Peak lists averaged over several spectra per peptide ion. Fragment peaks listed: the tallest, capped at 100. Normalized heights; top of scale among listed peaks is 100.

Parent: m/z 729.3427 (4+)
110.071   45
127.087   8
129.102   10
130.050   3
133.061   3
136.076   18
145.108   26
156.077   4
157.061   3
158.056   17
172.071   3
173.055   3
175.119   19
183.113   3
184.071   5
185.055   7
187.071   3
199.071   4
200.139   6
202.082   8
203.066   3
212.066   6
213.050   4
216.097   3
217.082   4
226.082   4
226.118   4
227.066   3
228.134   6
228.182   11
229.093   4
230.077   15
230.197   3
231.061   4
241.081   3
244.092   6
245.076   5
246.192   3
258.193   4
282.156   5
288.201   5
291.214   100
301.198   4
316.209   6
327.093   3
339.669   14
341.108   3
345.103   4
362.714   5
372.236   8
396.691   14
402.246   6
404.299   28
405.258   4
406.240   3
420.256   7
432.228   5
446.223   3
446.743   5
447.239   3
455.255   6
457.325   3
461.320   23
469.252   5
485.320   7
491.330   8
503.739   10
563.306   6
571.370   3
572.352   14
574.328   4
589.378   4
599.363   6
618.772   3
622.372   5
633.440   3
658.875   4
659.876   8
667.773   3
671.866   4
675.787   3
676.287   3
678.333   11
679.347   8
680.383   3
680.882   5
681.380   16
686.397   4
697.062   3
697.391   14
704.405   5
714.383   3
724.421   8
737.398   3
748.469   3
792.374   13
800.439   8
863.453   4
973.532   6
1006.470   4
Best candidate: [iTRAQ4plex]-ININSNHFSNSSNNNNC[Carbamidomethyl]DNYK[iTRAQ4plex]R
Confidence: fairly confident, 90%
Formula: C113[13C]6H184N40[15N]2O42S; Explained intensity: 23%; Bond coverage: 9 of 21; Order not shown by the fragments: F8-D18, N19-K21
Peak annotations:
110.071 → imm(H)
136.076 → imm(Y)
145.108 → intact tag
175.119 → y1
230.197 → a1
258.193 → b1
362.714 → y4^2
372.236 → b2
457.325 → a3
469.252 → b7^2
485.320 → b3
571.370 → a4
599.363 → b4
678.333 → b11-17^2
686.397 → b5
724.421 → y4
800.439 → b6

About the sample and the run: Organism(s): Plasmodium falciparum. Acquired with HCD fragmentation.